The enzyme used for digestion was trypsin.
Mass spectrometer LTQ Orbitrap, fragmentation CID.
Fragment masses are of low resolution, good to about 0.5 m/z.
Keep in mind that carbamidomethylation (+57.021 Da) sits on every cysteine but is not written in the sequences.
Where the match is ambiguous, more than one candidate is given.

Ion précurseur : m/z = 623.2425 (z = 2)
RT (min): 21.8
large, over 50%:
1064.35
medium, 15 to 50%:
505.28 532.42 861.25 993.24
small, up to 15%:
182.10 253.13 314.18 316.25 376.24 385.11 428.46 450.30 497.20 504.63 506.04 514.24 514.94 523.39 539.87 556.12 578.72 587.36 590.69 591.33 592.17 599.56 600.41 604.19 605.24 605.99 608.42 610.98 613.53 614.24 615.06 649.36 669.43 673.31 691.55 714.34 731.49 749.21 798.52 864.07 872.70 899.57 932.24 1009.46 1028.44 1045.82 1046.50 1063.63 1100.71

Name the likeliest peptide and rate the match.
EALAM[+15.9949]GCDEAY
How sure: 0.99

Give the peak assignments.
182.10,y1
253.13,y2
497.20,y4
532.42,b5
614.24,parent-H2O^2+
714.34,y6
749.21,b7
861.25,y7
932.24,y8
993.24,b9
1046.50,b10-H2O
1064.35,b10